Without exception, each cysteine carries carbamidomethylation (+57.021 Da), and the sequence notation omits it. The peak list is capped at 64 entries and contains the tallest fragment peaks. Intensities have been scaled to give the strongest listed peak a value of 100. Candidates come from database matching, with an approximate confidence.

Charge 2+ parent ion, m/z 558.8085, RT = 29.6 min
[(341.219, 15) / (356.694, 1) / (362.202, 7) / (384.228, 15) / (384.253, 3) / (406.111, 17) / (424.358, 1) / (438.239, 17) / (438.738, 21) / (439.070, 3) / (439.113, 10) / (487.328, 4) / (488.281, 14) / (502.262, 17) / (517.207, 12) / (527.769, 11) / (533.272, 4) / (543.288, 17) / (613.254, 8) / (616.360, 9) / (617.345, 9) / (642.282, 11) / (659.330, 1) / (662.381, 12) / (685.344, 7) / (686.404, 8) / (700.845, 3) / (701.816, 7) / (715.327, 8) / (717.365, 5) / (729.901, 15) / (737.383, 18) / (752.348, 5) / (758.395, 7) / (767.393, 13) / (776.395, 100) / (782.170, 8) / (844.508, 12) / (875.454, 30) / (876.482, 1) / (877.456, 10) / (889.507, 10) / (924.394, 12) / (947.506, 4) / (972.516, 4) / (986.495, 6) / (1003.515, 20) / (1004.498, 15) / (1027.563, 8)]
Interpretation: LGAVCENLLK (prob. 0.98)
Mods: only the fixed ones | Formula: C48H85N13O15S | Calculated mass: 1115.6009 Da | Error: +1.4 ppm | Backbone bonds with an ion: 5 of 9 | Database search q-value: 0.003 | Observed mass: 1115.602 Da | Order not shown by the fragments: G2-A3, N7-K10
Assigned peaks:
[(341.219, 15) (b4) / (356.694, 1) (?) / (362.202, 7) (?) / (384.228, 15) (?) / (384.253, 3) (?) / (406.111, 17) (?) / (424.358, 1) (?) / (438.239, 17) (y7²⁺) / (438.738, 21) (?) / (439.070, 3) (?) / (439.113, 10) (?) / (487.328, 4) (y4) / (488.281, 14) (?) / (502.262, 17) (y9²⁺) / (517.207, 12) (internal CENL) / (527.769, 11) (?) / (533.272, 4) (?) / (543.288, 17) (?) / (613.254, 8) (?) / (616.360, 9) (y5) / (617.345, 9) (?) / (642.282, 11) (?) / (659.330, 1) (?) / (662.381, 12) (?) / (685.344, 7) (?) / (686.404, 8) (?) / (700.845, 3) (?) / (701.816, 7) (?) / (715.327, 8) (?) / (717.365, 5) (?) / (729.901, 15) (?) / (737.383, 18) (?) / (752.348, 5) (?) / (758.395, 7) (y6-H2O) / (767.393, 13) (?) / (776.395, 100) (y6) / (782.170, 8) (?) / (844.508, 12) (?) / (875.454, 30) (y7) / (876.482, 1) (?) / (877.456, 10) (?) / (889.507, 10) (?) / (924.394, 12) (?) / (947.506, 4) (?) / (972.516, 4) (?) / (986.495, 6) (y9-NH3) / (1003.515, 20) (y9) / (1004.498, 15) (?) / (1027.563, 8) (?)]

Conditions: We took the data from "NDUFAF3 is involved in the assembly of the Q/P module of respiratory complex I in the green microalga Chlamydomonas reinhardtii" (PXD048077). This one is from Chlamydomonas reinhardtii. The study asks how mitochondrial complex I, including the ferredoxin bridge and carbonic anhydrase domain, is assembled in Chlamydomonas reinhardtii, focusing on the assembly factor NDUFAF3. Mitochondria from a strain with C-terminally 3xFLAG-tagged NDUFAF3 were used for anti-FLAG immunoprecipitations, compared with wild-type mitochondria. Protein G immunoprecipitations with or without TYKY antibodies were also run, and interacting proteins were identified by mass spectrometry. Conditions of this sample: material: purified mitochondria; extract: immunoprecipitation eluate. Digestion enzyme: trypsin. Measurements were performed with Q Exactive as the instrument.